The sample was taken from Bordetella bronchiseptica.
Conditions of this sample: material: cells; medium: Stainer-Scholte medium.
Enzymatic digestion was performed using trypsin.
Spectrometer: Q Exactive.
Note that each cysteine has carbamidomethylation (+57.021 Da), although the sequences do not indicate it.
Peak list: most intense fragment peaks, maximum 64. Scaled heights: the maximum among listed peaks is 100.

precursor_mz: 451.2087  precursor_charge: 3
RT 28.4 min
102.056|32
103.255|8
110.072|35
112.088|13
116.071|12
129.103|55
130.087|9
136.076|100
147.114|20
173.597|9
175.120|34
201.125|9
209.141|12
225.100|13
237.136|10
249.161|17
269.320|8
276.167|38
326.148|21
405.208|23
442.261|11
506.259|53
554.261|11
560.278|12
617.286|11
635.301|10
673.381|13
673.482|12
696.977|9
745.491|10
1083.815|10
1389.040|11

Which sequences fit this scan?
TSHVEYETETR (99%)

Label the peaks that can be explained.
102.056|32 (E immonium)
103.255|8 (?)
110.072|35 (H immonium)
112.088|13 (R-NH3 immonium)
116.071|12 (?)
129.103|55 (?)
130.087|9 (?)
136.076|100 (Y immonium)
147.114|20 (?)
173.597|9 (?)
175.120|34 (y1)
201.125|9 (?)
209.141|12 (int HV-CO)
225.100|13 (int SH)
237.136|10 (int HV)
249.161|17 (?)
269.320|8 (?)
276.167|38 (y2)
326.148|21 (b3)
405.208|23 (y3)
442.261|11 (?)
506.259|53 (y4)
554.261|11 (b5)
560.278|12 (?)
617.286|11 (y5-H2O)
635.301|10 (y5)
673.381|13 (?)
673.482|12 (?)
696.977|9 (?)
745.491|10 (?)
1083.815|10 (?)
1389.040|11 (?)

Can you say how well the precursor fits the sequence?
Theory gives m/z 451.2090; the error is then -0.7 ppm.

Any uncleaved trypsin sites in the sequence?
There are none.

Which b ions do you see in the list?
b3 and b5.